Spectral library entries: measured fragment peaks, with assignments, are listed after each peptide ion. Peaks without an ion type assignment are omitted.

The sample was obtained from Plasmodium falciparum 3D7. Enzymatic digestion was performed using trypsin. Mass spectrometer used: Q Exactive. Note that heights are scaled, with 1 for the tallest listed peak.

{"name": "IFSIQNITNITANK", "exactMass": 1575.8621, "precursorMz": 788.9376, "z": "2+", "x": [120.079,129.103,130.087,147.113,173.129,183.112,198.087,200.140,201.123,216.099,228.134,233.165,235.108,242.150,243.110,244.128,261.159,311.173,329.182,330.181,332.193,348.192,356.193,433.240,443.268,549.795,660.368,761.416,874.501,988.548,1099.574,1116.602,1316.715], "i": [0.630,0.275,0.047,0.161,0.301,0.042,0.043,0.034,0.200,0.036,0.180,0.783,0.130,0.126,0.061,0.059,0.917,0.082,0.179,1.000,0.281,0.652,0.104,0.685,0.083,0.063,0.284,0.897,0.257,0.860,0.330,0.625,0.392], "annotation": ["Imm-F","y1-H2O","y1-NH3","y1","SI-CO internal","SI-H2O internal","TN-H2O internal","NI-CO internal","SI internal","TN internal","NI internal","a2","FS internal","IQ internal","QN internal","y2-NH3","b2","SIQ-H2O internal","SIQ internal","b3-H2O","y3","b3","IQN internal","y4","b4-H2O","y10-H2O(2+)","y6","y7","y8","y9","y10-NH3","y10","b12"]}
Reliability: high

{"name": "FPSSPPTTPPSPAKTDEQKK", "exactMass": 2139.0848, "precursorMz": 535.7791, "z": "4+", "x": [129.103,130.087,141.103,147.113,157.097,167.082,169.098,185.092,200.139,217.134,245.128,254.113,256.129,264.134,272.123,275.208,282.145,297.192,379.199,401.181,410.222,419.192,516.245,532.308,557.296,654.839,696.333,714.344,748.383,797.383,815.396,876.476,1026.563,1044.566,1131.588,1210.641,1307.698,1325.703], "i": [0.184,0.026,0.015,0.046,0.031,0.012,0.022,0.041,0.020,0.029,0.034,0.021,0.015,0.013,0.017,0.015,0.027,0.088,0.017,0.017,0.016,0.029,0.029,0.033,0.011,0.011,0.097,0.027,0.038,0.098,0.020,0.024,0.021,0.239,0.079,0.053,0.097,1.000], "annotation": ["y1-H2O","y1-NH3","PA-CO internal","y1","PS-CO internal","PS-H2O internal","PA internal","PS internal","AK internal","a2","b2","PSS-H2O internal","SPA internal","SPP-H2O internal","PSS internal","y2","SPP internal","PAK internal","PPSP internal","b4-H2O","y11(3+)","b4","b5","y4","y10-H2O(2+)","y12-NH3(2+)","b7-H2O","b7","y6","b8-H2O","b8","y7","y9-H2O","y9","y10","y11-H2O","y12-H2O","y12"]}
Reliability: high

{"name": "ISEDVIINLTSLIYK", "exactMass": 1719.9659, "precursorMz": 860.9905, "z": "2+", "x": [129.102,147.115,201.124,310.176,332.109,431.175,445.190,544.259,951.550,1064.641], "i": [0.116,0.113,0.284,0.635,0.682,0.289,0.294,0.665,0.437,1.000], "annotation": ["y1-H2O","y1","b2","y2","SED internal","SEDV internal","b4","b5","y8","y9"]}
Reliability: high

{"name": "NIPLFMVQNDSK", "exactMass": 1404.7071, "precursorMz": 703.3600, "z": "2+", "x": [120.081,129.102,147.112,183.150,200.139,211.144,228.134,234.145,358.211,463.217,589.798,591.274,690.337,821.377,968.450,1178.582], "i": [0.061,0.061,0.052,0.551,1.000,0.461,0.159,0.100,0.196,0.070,0.100,0.259,0.265,0.223,0.825,0.502], "annotation": ["Imm-F","y1-H2O","y1","IP-CO internal","a2","IP internal","b2","y2","PLF internal","y4","y10(2+)","y5","y6","y7","y8","y10"]}
Reliability: high

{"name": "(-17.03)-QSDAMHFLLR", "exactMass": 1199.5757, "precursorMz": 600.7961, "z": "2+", "x": [120.078,175.119,181.062,285.134,288.202,314.098,357.141,385.133,401.288,548.355,625.240,653.233,685.411,800.305,816.454,913.385,1200.583], "i": [0.096,0.191,0.013,0.024,0.081,0.102,0.113,0.223,0.137,0.513,0.030,0.104,0.872,0.034,0.059,0.094,1.000], "annotation": ["Imm-F","y1","b2-H2O","HF internal","y2","b3","a4","b4","y3","y4","a6","b6","y5","b7","y6","b8","precursor"]}
Reliability: high

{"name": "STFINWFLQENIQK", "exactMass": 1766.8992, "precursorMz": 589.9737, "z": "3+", "x": [129.103,130.087,147.113,159.092,161.093,171.076,189.087,257.161,258.144,275.172,318.146,336.156,339.165,357.176,371.199,372.151,375.202,388.257,448.200,613.332,631.342,741.388,742.375,759.403,872.479], "i": [0.235,0.095,0.247,0.248,0.232,0.084,0.240,0.083,0.081,0.258,0.260,0.201,0.055,0.100,0.048,0.094,0.255,0.056,0.149,0.064,0.416,0.097,0.520,0.633,1.000], "annotation": ["y1-H2O","y1-NH3","y1","Imm-W","a2","b2-H2O","b2","y2-H2O","y2-NH3","y2","b3-H2O","b3","ENI-H2O internal","ENI internal","y6-H2O(2+)","QEN internal","FIN internal","y3","NWF internal","y5-H2O","y5","y6-H2O","y6-NH3","y6","y7"]}
Reliability: high